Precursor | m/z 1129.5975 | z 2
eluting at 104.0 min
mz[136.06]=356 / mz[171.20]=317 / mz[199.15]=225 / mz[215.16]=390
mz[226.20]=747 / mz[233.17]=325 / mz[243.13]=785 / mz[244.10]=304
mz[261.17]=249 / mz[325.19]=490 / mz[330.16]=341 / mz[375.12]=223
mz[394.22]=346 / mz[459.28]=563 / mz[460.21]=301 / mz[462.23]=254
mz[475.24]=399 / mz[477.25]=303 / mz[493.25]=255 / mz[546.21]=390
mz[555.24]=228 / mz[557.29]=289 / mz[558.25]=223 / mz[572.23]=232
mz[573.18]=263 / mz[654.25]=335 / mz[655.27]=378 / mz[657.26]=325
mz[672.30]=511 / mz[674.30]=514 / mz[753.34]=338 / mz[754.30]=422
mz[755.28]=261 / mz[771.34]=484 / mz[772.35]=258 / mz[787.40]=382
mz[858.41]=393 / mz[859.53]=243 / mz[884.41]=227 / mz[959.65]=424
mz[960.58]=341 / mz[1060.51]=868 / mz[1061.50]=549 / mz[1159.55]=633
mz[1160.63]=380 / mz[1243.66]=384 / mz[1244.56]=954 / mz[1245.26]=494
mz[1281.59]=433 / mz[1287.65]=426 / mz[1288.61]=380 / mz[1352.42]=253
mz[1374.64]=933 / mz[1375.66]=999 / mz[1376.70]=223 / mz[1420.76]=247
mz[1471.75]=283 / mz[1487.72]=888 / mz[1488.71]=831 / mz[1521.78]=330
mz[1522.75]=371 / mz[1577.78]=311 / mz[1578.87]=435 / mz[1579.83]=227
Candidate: VSLEENVLSQVTAAIQTAQEK
How sure: 0.90
Modified residues: none; Formula: C96H164N26O36; Mass error: +0.1 ppm; Intensity explained: 43%; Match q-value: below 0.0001; Precursor neutral mass: 2257.180 Da
Peak identities:
475.24 y4
654.25 b6-18
655.27 b6-17
672.30 b6
753.34 b7-18
754.30 b7-17
755.28 b7-17+i
771.34 b7
772.35 b7+i
884.41 b8
959.65 y9
1060.51 y10
1061.50 y10+i
1159.55 y11
1160.63 y11+i
1281.59 b12-18
1287.65 y12
1288.61 y12+i
1374.64 y13
1375.66 y13+i
1487.72 y14
1488.71 y14+i

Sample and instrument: The digesting enzyme was trypsin. Spectra were recorded on Orbitrap Fusion using HCD fragmentation. Fragment m/z values are accurate only to about 0.5.